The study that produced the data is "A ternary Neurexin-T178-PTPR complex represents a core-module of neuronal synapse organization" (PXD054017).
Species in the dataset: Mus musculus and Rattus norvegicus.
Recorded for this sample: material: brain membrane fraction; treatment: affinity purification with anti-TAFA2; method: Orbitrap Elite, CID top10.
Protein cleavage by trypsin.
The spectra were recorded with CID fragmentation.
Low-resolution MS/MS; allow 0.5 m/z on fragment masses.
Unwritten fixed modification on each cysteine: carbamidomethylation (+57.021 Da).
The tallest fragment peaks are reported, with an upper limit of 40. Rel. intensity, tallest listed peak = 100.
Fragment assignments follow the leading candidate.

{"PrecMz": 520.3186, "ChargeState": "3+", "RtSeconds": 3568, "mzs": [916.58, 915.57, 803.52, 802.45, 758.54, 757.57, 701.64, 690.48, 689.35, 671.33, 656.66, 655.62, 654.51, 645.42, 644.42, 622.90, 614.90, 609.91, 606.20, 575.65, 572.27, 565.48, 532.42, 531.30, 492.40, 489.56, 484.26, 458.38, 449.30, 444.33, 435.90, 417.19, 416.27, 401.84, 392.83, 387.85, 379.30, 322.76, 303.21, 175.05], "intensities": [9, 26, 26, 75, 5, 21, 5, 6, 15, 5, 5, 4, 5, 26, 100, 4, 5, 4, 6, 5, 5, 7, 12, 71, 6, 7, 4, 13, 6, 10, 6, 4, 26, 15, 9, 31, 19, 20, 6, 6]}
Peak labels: [(175.05, "y1 +R"), (303.21, "y2 +K"), (416.27, "y3 +I"), (531.30, "y4 +D"), (644.42, "y5 +L"), (322.76, "y5(2+)"), (757.57, "y6 +I"), (379.30, "y6(2+)"), (435.90, "y7(2+) +L"), (622.90, "y11(2+)"), (689.35, "b7"), (802.45, "b8 +L"), (401.84, "b8(2+)"), (915.57, "b9 +I"), (458.38, "b9(2+)"), (572.27, "b11(2+) +LD"), (671.33, "b7-H2O"), (392.83, "b8-H2O(2+)"), (449.30, "b9-H2O(2+)"), (417.19, "y3 iso1"), (532.42, "y4 iso1"), (645.42, "y5 iso1"), (690.48, "b7 iso1"), (758.54, "y6 iso1"), (803.52, "b8 iso1"), (916.58, "b9 iso1")]
Best hit: TGRIFGGLILDIKR
Certainty: 50%
Other possibilities: TGRLFGGLILDIKR (prob. 50%)
The I/L forms fit the peaks equally well.
Measured neutral mass: 1557.934 Da